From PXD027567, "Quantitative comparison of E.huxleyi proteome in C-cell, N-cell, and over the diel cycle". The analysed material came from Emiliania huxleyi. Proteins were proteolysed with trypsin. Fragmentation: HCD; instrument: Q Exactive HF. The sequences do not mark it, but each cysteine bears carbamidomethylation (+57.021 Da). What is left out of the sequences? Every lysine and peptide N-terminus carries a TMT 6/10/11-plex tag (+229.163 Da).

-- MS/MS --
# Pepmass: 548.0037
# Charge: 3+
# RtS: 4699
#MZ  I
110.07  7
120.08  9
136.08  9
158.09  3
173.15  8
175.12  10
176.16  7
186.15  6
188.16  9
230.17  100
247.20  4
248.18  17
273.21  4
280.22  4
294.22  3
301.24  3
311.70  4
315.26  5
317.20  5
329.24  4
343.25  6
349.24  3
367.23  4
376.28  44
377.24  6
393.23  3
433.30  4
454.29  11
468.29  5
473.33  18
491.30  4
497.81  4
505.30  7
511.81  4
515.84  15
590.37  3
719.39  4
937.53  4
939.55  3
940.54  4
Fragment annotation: 376.28 y1, 473.33 y2, 294.22 b1^2, 468.29 b5^2, 511.81 b6^2, 349.24 b3-H2O^2, 120.08 imm. F, 136.08 imm. Y, 230.17 intact tag
Putative IDs:
#1 KAGGYSFPK (prob. 99%)
Elemental formula: C69[13C]12H127N14[15N]3O18
Explained intensity: 52%
Backbone bonds with an ion: 5 of 8
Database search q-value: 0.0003
Observed mass: 1640.989 Da
Order not fixed by the main ion series: A2-Y5